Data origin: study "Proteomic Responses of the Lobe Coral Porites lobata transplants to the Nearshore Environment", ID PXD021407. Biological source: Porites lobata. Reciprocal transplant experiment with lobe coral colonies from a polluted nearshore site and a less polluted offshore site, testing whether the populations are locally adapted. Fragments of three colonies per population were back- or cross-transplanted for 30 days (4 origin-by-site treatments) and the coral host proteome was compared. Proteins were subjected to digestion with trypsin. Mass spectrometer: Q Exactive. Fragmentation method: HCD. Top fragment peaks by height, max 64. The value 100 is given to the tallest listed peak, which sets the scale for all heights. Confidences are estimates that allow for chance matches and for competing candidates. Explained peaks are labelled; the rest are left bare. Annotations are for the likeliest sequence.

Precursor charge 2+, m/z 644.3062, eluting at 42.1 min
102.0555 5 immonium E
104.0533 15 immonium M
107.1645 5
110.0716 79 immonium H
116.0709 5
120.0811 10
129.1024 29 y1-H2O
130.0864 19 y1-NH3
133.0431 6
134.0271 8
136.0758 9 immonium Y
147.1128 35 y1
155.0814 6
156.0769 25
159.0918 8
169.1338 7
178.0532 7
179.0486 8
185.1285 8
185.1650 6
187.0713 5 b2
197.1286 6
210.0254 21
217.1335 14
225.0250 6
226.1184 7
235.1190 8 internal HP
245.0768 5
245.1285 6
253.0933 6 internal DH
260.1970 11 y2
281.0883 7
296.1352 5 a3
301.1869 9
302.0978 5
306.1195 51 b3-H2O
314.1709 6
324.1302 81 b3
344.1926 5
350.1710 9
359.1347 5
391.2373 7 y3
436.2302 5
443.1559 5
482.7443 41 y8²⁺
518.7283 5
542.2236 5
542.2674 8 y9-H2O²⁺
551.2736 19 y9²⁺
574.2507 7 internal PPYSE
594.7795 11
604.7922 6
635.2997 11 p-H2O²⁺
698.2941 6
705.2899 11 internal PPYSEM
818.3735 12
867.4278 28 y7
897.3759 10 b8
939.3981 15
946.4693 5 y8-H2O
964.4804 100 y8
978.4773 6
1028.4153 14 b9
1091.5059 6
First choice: ADHPPYSEMIK
Match probability: 99%
Mods: none
Molecular formula: C57H86N14O18S
Error: +1.0 ppm
Share of listed intensity explained: 67%
Cleavage: one end was not made by the enzyme
Order taken from the database: A1-D2, P5-E8